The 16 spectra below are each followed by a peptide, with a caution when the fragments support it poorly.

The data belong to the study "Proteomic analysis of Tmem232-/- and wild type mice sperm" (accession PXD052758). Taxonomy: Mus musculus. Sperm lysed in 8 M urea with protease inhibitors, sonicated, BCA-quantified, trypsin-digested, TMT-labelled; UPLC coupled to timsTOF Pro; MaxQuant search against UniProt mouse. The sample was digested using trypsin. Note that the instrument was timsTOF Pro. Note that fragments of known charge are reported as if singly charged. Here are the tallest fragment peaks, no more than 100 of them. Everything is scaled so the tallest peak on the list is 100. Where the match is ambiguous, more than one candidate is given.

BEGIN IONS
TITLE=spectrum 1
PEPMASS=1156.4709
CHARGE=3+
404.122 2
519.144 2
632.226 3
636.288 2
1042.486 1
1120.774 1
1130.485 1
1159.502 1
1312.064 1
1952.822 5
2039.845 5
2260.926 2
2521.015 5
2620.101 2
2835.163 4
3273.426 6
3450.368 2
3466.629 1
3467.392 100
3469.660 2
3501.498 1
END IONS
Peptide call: NEC[Carbamidomethyl]DISEVC[Carbamidomethyl]TGYSPEC[Carbamidomethyl]PKDEFQAN[Deamidated]GFPC[Carbamidomethyl]R (75%); alternatively NEC[Carbamidomethyl]DISEVC[Carbamidomethyl]TGYSPEC[Carbamidomethyl]PKDEFQ[Deamidated]ANGFPC[Carbamidomethyl]R (5%)
Localization is not certain.
Peak identities under the best match:
404.12	b3
519.14	b4
632.23	b5
636.29	y5
1130.49	y19++
1952.82	y16
2039.85	y17
2521.02	y21
2620.10	y22
3467.39	parent

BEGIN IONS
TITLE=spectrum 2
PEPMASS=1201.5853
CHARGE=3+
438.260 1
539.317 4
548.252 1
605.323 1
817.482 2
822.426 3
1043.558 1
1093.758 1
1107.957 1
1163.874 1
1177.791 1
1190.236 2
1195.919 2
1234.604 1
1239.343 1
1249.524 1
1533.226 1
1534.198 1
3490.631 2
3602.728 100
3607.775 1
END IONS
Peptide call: IPQVTPADSGEYVC[Carbamidomethyl]HVSN[Deamidated]GAGSQETSLIVTIESR (45%); alternatively IPQVTPADSGEYVC[Carbamidomethyl]HVSNGAGSQETSLIVTIESR at M+1 (10%)
Deamidation and a 13C precursor both add about 1 Da.
Peak identities under the best match:
539.32	b5
605.32	y5
817.48	y7
822.43	b8
1195.92	parent-NH3+++
3602.73	parent

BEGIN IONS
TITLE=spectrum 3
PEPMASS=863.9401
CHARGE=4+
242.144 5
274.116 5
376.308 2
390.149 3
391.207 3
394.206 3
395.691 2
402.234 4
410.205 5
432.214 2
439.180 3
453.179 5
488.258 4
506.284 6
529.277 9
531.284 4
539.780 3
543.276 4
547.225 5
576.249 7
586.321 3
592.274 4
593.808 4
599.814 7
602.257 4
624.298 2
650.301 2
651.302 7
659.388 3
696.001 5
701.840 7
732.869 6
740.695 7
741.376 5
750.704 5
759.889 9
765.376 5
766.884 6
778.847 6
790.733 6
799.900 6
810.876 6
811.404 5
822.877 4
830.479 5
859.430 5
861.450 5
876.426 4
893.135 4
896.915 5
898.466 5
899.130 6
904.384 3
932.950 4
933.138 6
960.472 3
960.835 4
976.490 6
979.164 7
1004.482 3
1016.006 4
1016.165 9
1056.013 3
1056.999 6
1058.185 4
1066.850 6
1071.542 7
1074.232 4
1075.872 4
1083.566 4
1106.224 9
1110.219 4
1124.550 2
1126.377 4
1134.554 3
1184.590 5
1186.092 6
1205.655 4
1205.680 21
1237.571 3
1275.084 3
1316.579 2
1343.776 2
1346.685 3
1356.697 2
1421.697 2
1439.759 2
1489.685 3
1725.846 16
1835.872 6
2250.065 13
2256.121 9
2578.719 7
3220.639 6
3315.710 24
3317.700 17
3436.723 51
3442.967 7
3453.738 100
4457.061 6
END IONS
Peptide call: HPPEN[Deamidated]GKPNILNC[Carbamidomethyl]YVTQFHPPHIEIQMLK (50%)
Peak identities:
506.28	y8++
543.28	b10++
576.25	b5
599.81	b11++
859.43	parent-H2O++++
1056.01	b18++
1124.55	b19++
1184.59	y19++
1205.68	y10
1346.69	b23++
1835.87	b16
3315.71	y28

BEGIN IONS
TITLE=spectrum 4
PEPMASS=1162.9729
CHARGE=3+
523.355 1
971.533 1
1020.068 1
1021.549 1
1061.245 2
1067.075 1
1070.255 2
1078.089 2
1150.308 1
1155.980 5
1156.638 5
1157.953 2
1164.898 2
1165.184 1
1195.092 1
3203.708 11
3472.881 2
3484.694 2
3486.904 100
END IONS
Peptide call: AIVPGIVQNSPDC[Carbamidomethyl]KIIIVTNPVDILTYVVWK with a sodium ion in place of a proton (+21.982 Da); the site is not settled (40%)
Peak identities:
1078.09	b20++
3203.71	y28
3486.90	parent

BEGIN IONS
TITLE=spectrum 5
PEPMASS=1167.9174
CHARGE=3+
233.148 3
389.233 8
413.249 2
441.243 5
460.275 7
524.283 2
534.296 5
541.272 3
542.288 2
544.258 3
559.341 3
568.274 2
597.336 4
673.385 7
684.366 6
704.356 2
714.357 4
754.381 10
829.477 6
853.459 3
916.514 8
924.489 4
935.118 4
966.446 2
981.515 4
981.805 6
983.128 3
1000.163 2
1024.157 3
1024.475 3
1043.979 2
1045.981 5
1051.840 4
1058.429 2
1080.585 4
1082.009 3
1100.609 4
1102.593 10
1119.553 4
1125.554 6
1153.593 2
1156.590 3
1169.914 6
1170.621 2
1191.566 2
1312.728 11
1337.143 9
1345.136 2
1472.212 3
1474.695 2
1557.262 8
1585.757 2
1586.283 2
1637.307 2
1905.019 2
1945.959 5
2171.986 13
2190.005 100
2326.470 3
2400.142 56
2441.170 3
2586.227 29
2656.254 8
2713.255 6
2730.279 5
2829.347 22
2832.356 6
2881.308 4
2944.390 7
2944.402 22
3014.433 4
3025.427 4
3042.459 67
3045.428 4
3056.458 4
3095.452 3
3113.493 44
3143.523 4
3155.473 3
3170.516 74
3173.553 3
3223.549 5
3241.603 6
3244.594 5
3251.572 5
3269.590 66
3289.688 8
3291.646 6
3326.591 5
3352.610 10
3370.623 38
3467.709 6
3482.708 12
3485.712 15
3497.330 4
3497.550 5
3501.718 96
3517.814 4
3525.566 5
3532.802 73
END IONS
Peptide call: LGVNPTSC[Carbamidomethyl]HGWVLGEHGDSSVPIWSGVNVAGVTL (90%)
Peak identities:
233.15	y2
389.23	y4
460.28	y5
559.34	y6
673.39	y7
829.48	y9
916.51	y10
966.45	b9
1045.98	b20++
1102.59	y11
1191.57	b23-H2O++
1312.73	y13
1337.14	b25++
1472.21	b28++
1557.26	b30++
1585.76	b31++
2171.99	b21-H2O
2190.01	b21
2400.14	b23
2586.23	b24
2656.25	b25-NH3
2713.26	b26-NH3
2730.28	b26
2829.35	b27
3025.43	b29-NH3
3042.46	b29
3095.45	b30-H2O
3113.49	b30
3170.52	b31
3241.60	a32
3251.57	b32-H2O
3269.59	b32
3352.61	b33-H2O
3370.62	b33
3501.72	parent

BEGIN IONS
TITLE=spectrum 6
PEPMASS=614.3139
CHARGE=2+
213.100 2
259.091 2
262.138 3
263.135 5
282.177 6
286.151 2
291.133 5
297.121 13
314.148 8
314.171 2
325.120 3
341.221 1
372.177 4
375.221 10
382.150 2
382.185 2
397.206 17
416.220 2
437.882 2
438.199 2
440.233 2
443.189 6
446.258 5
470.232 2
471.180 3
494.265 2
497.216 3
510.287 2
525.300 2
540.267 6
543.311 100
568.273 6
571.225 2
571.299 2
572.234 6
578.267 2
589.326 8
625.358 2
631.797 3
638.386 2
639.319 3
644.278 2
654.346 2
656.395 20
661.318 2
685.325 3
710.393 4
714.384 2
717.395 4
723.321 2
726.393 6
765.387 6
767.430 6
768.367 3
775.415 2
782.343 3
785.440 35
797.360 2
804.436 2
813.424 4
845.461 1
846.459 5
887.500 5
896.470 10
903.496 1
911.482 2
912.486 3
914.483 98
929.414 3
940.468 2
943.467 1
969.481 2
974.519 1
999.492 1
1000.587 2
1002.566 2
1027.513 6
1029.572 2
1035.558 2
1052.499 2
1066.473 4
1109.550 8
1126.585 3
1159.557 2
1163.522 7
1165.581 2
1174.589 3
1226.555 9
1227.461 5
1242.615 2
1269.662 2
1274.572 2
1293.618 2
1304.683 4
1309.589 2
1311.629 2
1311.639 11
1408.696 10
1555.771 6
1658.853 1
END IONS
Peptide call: [Delta:H(2)C(2)]-TWEEIPALDK (55%)
Peak identities:
259.09	EE internal
262.14	y2
286.15	a2
314.15	b2
372.18	EEI internal
375.22	y3
397.21	PALD internal
443.19	b3
446.26	y4
525.30	y5-H2O
543.31	y5
572.23	b4
638.39	y6-H2O
656.40	y6
685.33	b5
767.43	y7-H2O
785.44	y7
896.47	y8-H2O
914.48	y8

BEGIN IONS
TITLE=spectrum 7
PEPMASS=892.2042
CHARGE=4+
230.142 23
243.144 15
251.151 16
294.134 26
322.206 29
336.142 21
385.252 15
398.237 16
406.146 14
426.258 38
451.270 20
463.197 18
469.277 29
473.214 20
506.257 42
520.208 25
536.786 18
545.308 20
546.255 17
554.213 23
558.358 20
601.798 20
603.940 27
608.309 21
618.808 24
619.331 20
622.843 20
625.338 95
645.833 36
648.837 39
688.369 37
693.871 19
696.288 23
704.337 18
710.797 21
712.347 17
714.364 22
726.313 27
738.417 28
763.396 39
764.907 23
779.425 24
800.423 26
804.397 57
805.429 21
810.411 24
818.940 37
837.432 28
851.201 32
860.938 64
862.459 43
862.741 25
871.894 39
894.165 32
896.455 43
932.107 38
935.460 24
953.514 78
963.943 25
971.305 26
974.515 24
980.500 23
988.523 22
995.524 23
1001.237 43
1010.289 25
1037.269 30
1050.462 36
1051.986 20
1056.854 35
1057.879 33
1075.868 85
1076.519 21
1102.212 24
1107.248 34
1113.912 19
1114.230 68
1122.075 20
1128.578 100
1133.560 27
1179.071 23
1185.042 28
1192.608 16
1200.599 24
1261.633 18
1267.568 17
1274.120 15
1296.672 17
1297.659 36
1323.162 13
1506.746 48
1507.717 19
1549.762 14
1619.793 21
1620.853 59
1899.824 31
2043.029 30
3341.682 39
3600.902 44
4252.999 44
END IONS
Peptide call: VQIGALTYSNHPEILFYLN[Deamidated]TYSSGSAIAEHLR (65%)
Peak identities:
398.24	b4
451.27	b5-H2O
469.28	b5
608.31	y5-NH3
625.34	y5
645.83	y12++
738.42	y6
810.41	y15++
818.94	b15++
953.51	y9
1056.85	y28+++
1075.87	y29+++
1506.75	y14
1619.79	y15
2043.03	y18

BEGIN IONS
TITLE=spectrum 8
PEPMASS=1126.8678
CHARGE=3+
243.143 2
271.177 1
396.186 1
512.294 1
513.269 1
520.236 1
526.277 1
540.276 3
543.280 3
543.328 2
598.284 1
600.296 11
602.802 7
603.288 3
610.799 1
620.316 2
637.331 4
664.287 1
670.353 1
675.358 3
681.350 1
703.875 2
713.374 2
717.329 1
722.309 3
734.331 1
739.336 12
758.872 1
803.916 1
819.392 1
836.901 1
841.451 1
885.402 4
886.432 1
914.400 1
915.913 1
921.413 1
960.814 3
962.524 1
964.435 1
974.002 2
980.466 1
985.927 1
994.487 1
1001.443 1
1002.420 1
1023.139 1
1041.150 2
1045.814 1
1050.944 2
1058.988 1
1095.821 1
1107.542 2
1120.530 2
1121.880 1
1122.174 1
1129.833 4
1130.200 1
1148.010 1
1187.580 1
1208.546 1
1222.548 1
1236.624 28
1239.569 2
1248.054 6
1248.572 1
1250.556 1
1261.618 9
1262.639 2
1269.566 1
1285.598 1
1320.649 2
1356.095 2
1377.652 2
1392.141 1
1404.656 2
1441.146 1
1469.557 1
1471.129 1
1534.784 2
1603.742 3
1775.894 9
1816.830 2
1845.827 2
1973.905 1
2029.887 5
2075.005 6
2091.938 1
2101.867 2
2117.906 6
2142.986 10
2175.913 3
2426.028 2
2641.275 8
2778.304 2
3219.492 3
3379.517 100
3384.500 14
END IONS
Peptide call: GNVGPQGEP[Oxidation]GPP[Oxidation]GQQGNP[Oxidation]GAQGLP[Oxidation]GPQGAIGPP[Oxidation]GEK (30%)
Peak identities:
243.14	a3
396.19	PP[Oxidation]GQ internal
540.28	P[Oxidation]GAQGL internal
543.28	y5
600.30	y6
675.36	y14++
703.88	y15++
713.37	y7
722.31	b8-NH3
739.34	b8
841.45	y9
1236.62	y13
1320.65	y28++
1404.66	y30-H2O++
1534.78	y16
1775.89	y19
2029.89	b22
2075.01	y22
2142.99	b23

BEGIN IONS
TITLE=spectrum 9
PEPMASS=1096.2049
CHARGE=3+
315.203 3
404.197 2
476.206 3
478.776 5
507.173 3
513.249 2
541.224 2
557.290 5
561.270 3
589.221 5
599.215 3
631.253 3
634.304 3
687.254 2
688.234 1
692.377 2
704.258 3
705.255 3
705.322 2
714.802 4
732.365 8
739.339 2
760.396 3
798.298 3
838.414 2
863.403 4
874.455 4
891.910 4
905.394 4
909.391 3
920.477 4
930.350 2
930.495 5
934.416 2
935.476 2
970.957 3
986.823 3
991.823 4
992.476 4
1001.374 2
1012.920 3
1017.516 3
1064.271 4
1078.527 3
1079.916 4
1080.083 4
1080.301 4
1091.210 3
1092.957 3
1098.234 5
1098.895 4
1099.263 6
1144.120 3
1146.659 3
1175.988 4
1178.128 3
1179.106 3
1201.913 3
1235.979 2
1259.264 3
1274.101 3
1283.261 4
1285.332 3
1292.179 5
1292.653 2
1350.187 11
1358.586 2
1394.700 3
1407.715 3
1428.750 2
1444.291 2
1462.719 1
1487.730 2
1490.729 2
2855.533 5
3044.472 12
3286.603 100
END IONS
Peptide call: no confident match

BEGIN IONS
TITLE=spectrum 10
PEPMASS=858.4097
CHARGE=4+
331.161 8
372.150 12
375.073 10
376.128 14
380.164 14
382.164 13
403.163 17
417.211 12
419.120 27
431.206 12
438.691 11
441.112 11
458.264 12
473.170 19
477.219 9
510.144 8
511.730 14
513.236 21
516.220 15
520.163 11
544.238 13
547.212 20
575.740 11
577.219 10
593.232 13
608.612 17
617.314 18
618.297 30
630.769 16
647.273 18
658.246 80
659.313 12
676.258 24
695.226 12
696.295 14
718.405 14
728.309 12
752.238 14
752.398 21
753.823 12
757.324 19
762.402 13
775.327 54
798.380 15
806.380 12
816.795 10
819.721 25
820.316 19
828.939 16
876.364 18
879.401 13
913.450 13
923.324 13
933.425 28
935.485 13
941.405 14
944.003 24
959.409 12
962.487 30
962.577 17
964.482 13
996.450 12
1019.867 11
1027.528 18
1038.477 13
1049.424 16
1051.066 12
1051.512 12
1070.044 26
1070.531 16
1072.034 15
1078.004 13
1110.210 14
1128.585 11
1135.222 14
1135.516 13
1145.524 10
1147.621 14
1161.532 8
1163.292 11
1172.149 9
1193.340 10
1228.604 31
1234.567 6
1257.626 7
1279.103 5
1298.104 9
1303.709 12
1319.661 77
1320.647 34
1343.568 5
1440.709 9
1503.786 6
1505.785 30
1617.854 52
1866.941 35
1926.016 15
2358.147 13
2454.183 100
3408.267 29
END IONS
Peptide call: C[Carbamidomethyl]EEGVTVTTPSMSGAGSYLALPALTN[Deamidated]MHHELR (80%)
Peak identities:
403.16	PSMS internal
419.12	b3
658.25	b6-H2O
676.26	b6
752.40	y13++
757.32	b7-H2O
775.33	b7
876.36	b8
959.41	b9-H2O
962.49	y17++
1038.48	y8
1070.04	y20++
1161.53	b11
1319.66	y11
1503.79	y13
1866.94	y16
2454.18	y23

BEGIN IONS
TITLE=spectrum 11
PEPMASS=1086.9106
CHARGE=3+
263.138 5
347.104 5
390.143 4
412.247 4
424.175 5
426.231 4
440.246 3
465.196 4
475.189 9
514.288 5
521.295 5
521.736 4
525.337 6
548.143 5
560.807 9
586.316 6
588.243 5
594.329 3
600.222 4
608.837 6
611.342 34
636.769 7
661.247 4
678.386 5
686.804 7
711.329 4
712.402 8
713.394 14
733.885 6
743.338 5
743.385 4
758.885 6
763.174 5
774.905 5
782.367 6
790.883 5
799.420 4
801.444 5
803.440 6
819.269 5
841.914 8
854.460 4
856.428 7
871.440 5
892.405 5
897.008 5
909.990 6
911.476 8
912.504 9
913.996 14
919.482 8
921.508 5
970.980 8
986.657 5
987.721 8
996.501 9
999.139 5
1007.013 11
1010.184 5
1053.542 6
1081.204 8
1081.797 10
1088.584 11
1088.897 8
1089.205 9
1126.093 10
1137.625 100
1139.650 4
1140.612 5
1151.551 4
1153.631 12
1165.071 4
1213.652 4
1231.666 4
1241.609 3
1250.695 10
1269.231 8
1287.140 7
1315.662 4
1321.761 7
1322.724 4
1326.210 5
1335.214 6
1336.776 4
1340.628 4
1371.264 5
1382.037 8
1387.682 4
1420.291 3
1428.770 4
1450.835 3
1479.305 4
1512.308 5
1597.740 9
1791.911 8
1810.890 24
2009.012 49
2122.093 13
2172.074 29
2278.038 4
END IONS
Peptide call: C[Carbamidomethyl]AATNAAGTTQ[Deamidated]SHVLLLVQALPQISTPPEIR (50%); alternatively C[Carbamidomethyl]AATN[Deamidated]AAGTTQSHVLLLVQALPQISTPPEIR (25%)
Localization is not certain.
Peak identities under the best match:
426.23	PQIS internal
514.29	y4
560.81	y10-NH3++
594.33	y5-NH3
611.34	y5
636.77	b13++
712.40	y6
790.88	b16-NH3++
799.42	y7
912.50	y8
996.50	b20-NH3++
1137.63	y10
1250.70	y11
1315.66	b26-H2O++
1321.76	y12
1371.26	y26++
1597.74	b16
1791.91	b18-H2O
2009.01	b20
2122.09	b21

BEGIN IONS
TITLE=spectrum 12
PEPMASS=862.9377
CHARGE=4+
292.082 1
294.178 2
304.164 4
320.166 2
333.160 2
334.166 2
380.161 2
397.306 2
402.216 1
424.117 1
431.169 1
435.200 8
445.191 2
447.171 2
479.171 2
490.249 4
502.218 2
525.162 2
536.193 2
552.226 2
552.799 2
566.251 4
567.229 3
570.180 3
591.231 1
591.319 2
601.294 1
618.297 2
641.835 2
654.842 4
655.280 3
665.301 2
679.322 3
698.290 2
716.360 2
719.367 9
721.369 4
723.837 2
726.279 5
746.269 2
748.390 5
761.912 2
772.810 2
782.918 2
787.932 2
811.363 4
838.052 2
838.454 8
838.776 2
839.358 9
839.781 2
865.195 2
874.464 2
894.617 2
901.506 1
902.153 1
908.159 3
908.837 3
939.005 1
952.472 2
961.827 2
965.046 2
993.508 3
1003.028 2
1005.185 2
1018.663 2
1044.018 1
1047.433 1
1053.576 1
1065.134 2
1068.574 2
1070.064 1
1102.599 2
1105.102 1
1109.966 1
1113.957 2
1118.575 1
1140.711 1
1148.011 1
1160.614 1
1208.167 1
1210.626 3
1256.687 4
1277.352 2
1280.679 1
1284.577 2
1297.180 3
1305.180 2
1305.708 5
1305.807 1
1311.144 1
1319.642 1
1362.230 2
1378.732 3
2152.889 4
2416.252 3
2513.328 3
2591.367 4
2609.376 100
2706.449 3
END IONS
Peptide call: GVFMMC[Carbamidomethyl]IPPPNVTGSLHLGHALTNAIQDSLTR at M+1 (20%); alternatively GVFMMC[Carbamidomethyl]IPPPNVTGSLHLGHALTN[Deamidated]AIQDSLTR (20%); alternatively GVFMMC[Carbamidomethyl]IPPPN[Deamidated]VTGSLHLGHALTNAIQDSLTR (15%)
Peak identities under the best match:
304.16	b3
435.20	b4
502.22	MC[Carbamidomethyl]IP internal
566.25	b5
591.32	y5
719.37	y6
726.28	b6
811.36	a7
839.36	b7
908.16	y26+++
1005.19	y28+++
1102.60	y21++
1118.58	y10
1256.69	y24++
1305.18	y25++
2591.37	y25-H2O
2609.38	y25

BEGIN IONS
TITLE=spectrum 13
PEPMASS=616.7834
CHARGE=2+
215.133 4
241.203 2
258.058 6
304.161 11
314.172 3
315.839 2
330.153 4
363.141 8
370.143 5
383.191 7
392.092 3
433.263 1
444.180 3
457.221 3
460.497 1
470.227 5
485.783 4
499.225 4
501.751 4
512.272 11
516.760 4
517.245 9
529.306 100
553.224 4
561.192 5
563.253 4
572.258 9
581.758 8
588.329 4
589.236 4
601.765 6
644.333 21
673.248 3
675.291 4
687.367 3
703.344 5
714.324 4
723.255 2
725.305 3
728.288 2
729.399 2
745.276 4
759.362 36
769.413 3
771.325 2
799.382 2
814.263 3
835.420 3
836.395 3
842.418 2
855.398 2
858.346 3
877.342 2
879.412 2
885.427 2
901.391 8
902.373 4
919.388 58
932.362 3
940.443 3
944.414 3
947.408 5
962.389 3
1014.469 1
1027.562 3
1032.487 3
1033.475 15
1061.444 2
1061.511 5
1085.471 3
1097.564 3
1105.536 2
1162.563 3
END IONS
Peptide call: AELC[Carbamidomethyl]DDPKER (99%)
Peak identities:
304.16	y2
314.17	b3
470.23	DPKE internal
529.31	y4
572.26	y9-H2O++
589.24	b5
644.33	y5
759.36	y6
901.39	y7-H2O
902.37	y7-NH3
919.39	y7
1014.47	y8-H2O
1032.49	y8

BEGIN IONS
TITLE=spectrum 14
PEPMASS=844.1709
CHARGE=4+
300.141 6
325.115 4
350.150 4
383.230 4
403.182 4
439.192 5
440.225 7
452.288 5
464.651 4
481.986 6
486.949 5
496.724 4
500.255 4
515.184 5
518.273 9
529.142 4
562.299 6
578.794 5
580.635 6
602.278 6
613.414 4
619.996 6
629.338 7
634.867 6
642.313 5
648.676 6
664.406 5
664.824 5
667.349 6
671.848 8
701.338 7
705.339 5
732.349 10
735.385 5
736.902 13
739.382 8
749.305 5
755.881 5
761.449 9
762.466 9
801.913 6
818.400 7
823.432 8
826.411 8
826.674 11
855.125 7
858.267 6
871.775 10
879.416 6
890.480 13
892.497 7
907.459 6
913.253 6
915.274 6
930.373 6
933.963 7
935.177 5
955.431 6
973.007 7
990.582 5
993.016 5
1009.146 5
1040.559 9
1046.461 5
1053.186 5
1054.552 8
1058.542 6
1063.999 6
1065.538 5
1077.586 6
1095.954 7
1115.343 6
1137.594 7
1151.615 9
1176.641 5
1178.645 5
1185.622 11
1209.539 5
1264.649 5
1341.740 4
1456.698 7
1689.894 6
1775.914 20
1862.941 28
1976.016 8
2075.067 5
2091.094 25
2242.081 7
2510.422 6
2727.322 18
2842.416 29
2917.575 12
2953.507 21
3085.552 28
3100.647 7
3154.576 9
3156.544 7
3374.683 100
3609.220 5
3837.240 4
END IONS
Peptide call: AFAMIIDKLEEDISSSMTNSTAASRPPVTLR, carrying a sodium ion in place of a proton (+21.982 Da) at an undetermined site (40%)
Peak identities:
403.18	b4-H2O
629.34	b6-H2O
642.31	b11++
664.41	y6-H2O
826.41	y30++++
890.48	b8
1775.91	y17
1862.94	y18
1976.02	y19
2242.08	y21
2727.32	y25
2953.51	y27

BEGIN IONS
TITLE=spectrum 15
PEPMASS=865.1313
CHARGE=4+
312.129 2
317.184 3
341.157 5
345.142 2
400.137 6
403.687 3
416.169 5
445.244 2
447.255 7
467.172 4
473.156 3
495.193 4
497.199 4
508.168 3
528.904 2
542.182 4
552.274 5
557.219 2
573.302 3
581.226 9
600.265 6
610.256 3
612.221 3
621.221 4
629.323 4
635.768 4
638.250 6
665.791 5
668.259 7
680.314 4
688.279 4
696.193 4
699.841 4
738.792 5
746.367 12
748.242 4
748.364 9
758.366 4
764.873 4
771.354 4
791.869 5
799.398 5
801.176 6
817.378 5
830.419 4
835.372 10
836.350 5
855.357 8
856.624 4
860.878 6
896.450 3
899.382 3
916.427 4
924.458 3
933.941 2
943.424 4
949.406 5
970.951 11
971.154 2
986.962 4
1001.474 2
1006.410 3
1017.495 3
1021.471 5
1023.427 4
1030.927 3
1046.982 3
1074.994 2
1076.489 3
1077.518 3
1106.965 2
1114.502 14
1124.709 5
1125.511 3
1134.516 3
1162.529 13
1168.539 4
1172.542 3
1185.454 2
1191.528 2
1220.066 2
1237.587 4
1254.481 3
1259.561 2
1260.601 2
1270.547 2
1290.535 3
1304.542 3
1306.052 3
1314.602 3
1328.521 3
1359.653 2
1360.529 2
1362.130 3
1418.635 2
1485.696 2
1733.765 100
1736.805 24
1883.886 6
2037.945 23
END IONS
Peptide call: HAEQN[Deamidated]GPVDGQGDNPGSQAAEHGADTAVPSDGDKK (80%); alternatively HAEQ[Deamidated]NGPVDGQGDNPGSQAAEHGADTAVPSDGDKK (10%)
Localization is not certain.
Peak identities under the best match:
447.26	y4
495.19	b10-NH3++
581.23	b5
610.26	a6
621.22	b6-NH3
638.25	b6
746.37	y7
860.88	parent-NH3++++
933.94	y19-NH3++
949.41	b9
970.95	y20++
1006.41	b10
1023.43	b32+++
1030.93	b21++
1076.49	y22++
1125.51	y23-NH3++
1162.53	y24++
1260.60	y13
1362.13	y28++
1883.89	y19
2037.95	y21

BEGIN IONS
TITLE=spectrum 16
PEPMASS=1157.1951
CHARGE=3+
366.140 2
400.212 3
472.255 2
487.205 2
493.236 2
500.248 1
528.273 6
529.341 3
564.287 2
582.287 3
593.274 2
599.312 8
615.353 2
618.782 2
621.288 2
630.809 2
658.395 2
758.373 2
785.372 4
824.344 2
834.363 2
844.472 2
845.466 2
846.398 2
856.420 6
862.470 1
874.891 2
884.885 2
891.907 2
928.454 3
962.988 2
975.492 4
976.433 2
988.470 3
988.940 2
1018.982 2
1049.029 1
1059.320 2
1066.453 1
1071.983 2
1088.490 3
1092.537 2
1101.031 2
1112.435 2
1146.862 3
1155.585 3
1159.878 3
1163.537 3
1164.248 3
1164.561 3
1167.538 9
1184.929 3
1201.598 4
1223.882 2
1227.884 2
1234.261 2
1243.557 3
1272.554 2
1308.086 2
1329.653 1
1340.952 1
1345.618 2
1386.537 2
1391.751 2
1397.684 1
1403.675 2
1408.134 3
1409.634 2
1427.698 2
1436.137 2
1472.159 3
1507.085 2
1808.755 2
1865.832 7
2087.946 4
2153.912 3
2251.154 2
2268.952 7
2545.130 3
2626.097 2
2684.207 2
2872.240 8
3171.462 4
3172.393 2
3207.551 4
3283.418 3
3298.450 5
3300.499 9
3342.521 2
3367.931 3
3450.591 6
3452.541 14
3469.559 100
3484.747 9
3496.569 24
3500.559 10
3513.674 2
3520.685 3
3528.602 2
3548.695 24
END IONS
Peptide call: VAQTQAGEAAGGWTGQESLSDSDPEMWELLQR + a sodium ion in place of a proton (+21.982 Da) (site open) (40%)
Peak identities:
400.21	b4
528.27	b5
529.34	y4
582.29	b6-NH3
599.31	b6
658.40	y5
785.37	b8
844.47	y6
856.42	b9
975.49	y7
1201.60	y9
1243.56	y21++
1403.68	y11
1436.14	y26++
2153.91	b22
2268.95	b23
2626.10	b26
3469.56	parent